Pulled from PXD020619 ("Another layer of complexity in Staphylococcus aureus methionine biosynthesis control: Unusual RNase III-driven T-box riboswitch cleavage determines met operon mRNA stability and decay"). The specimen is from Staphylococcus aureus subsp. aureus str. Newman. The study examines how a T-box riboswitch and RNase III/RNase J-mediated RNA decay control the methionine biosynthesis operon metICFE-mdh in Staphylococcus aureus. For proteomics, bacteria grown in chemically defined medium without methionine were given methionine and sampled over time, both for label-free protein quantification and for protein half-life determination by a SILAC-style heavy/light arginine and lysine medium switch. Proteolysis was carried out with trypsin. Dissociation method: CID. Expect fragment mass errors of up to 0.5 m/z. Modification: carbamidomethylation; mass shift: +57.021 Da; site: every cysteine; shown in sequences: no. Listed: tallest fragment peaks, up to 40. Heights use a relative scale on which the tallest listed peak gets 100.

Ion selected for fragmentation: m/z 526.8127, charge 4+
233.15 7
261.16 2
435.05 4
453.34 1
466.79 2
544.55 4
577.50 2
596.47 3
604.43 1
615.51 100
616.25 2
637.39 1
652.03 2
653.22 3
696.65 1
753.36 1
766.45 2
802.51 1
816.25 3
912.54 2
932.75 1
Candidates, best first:
1. FIGGVVNDPHK(+8)PVVAILGGAK(+8) (0.99)
Modifications: a heavy SILAC label on K11 and a heavy SILAC label on K21 | Chemical formula: C85[13C]12H158N22[15N]4O25 | Monoisotopic mass: 2103.2175 Da | Error: +2.0 ppm | Matched intensity: 90% | Taxon: Staphylococcus aureus | Observed mass: 2103.222 Da | Stretches of unproven order: V6-D8, P9-K11, P12-K21
Peak annotations: [(233.15, "a2"), (261.16, "b2"), (435.05, "y13³⁺"), (466.79, "y10²⁺"), (544.55, "y16³⁺"), (577.50, "y17³⁺"), (596.47, "y18³⁺"), (615.51, "y19³⁺"), (652.03, "y13²⁺"), (653.22, "y20³⁺"), (816.25, "y16²⁺")]